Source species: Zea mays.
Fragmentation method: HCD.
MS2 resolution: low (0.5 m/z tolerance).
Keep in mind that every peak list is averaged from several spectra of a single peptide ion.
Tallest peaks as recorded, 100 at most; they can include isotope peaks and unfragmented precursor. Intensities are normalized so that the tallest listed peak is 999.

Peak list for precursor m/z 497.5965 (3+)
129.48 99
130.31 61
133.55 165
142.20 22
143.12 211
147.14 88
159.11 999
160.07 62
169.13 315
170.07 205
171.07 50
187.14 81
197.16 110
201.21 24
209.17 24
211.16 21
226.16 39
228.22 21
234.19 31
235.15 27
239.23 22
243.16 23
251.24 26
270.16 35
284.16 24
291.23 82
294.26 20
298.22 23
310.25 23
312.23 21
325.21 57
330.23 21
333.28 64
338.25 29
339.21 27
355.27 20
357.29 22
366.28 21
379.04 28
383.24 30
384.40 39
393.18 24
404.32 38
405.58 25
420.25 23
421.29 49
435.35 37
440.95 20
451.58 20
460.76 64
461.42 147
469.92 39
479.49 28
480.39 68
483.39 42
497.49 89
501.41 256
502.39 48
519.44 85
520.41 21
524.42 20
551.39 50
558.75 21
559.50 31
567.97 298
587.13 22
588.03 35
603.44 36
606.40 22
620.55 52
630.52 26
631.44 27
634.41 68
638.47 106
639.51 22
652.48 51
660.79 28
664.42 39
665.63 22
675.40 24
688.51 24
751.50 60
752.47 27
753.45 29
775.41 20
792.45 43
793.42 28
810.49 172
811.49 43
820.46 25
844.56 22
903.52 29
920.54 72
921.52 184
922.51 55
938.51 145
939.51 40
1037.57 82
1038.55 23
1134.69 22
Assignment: GLWPVQGDHPLGSK (99%)
Calculated mass: 1489.7678 Da | Explained intensity: 48% | Bonds covered: 11 of 13 | Order not fixed by the main ion series: G1-W3
Assigned peaks:
  143.12 a(2)
  147.14 y(1)
  159.11 imm(W)
  234.19 y(2)
  291.23 y(3)
  357.29 b(3)
  404.32 y(4)
  469.92 y(9)(2+)
  483.39 y(5)-18
  501.41 y(5)
  502.39 y(5) 13C
  519.44 y(10)(2+)
  567.97 y(11)(2+)
  638.47 y(6)
  639.51 y(6) 13C
  753.45 y(7)
  810.49 y(8)
  811.49 y(8) 13C
  921.52 y(9)-17
  922.51 y(9)-17 13C
  938.51 y(9)
  939.51 y(9) 13C
  1037.57 y(10)
  1038.55 y(10) 13C
  1134.69 y(11)